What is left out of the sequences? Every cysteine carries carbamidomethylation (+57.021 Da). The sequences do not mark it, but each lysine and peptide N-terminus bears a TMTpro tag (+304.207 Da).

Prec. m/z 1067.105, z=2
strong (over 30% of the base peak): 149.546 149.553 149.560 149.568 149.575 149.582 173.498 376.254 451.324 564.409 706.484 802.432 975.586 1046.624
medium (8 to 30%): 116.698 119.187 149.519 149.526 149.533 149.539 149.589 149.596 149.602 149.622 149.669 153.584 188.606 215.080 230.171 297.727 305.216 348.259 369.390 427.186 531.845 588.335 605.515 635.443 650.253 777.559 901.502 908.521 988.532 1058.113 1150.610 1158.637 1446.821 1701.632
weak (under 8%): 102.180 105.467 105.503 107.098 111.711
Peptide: APDVDVSVAGPDAALK
Confidence in the match: high
Molecular formula: C82[13C]14H159N19[15N]4O30
Organism: Mus musculus
Measured neutral mass: 2132.195 Da
Residues the ladder does not order: P2-D3, G10-D12
Identified fragments:
305.216: intact tag
348.259: a1
376.254: b1
427.186: int. PDVD
451.324: y1
564.409: y2
588.335: b3
635.443: y3
706.484: y4
802.432: b5
901.502: b6
975.586: y7
988.532: b7
1046.624: y8
1058.113: parent-H2O^2
1158.637: b9
1446.821: y12

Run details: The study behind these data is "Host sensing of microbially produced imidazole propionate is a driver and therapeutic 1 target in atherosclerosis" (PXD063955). Sample: Mus musculus. Peptides were produced with trypsin as the protease. Mass spectrometer Orbitrap Fusion, fragmentation HCD.